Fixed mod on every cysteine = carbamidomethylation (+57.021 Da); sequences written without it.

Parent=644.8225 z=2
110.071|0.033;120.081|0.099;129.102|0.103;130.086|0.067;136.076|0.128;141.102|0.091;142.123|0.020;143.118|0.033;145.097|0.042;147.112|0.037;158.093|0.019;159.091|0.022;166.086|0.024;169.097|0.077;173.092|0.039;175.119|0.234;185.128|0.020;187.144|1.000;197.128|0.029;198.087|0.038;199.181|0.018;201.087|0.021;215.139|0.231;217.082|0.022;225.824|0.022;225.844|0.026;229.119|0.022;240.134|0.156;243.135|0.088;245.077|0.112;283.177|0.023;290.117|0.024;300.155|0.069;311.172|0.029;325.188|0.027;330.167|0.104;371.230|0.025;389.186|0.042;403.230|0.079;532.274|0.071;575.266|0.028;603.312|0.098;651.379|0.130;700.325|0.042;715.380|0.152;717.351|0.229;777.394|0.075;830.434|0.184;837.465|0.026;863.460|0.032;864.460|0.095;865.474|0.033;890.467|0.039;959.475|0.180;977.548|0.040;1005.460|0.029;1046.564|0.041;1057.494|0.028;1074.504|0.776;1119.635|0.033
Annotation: 175.119 [y1], 403.230 [y3], 532.274 [y4], 603.312 [y5], 717.351 [y6], 830.434 [y7], 959.475 [y8], 1074.504 [y9], 215.139 [b2], 330.167 [b3], 158.093 [y1-NH3], 700.325 [y6-NH3], 1057.494 [y9-NH3], 197.128 [b2-H2O], 187.144 [a2], 173.092 [int(AE-CO)], 201.087 [int(AE)], 217.082 [int(DE-CO)], 229.119 [int(ID)], 243.135 [int(EL)], 245.077 [int(DE)]
Best match: TIDELNAELDR (secure, 99%)
Mods: none
Monoisotopic mass: 1287.6307 Da
Precursor mass error: -0.2 ppm
Matched intensity: 64%
Backbone bonds with an ion: 8 of 10
Protein's organism: Solanum lycopersicum
Residues the ladder does not order: T1-I2, L9-D10

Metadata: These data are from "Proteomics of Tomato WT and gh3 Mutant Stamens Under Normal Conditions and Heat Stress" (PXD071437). The sample derives from Solanum lycopersicum. Conditions of this sample: strain: Micro-Tom; material: stamens from 10 mm floral buds. The sample was digested using trypsin. Which instrument? Q Exactive.